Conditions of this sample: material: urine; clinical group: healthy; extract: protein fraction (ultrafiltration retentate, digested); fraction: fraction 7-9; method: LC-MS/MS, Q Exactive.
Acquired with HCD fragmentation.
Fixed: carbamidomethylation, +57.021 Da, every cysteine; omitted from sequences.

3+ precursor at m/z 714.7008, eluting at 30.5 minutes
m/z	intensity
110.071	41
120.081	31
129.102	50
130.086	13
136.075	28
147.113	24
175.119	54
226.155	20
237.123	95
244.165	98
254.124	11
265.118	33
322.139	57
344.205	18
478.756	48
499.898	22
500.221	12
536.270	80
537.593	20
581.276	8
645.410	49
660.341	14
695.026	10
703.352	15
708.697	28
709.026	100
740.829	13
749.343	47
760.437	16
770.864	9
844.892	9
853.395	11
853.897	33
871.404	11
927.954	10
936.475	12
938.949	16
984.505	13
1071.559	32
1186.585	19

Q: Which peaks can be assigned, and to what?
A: {"y1": 175.119, "y5": 645.410, "y6": 760.437, "y9": 1071.559, "y10": 1186.585, "y16^2+": 936.475, "b5^2+": 344.205, "b8^2+": 478.756, "b9^2+": 536.270, "b13^2+": 749.343, "b15^2+": 871.404, "b16^2+": 927.954, "b2-17": 254.124, "b13-17^2+": 740.829, "prec-18^3+": 708.697, "prec-17^3+": 709.026, "imm H": 110.071, "imm F": 120.081}

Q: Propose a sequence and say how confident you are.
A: {"NRFLRPGDDSSHDLMLLR": 0.99}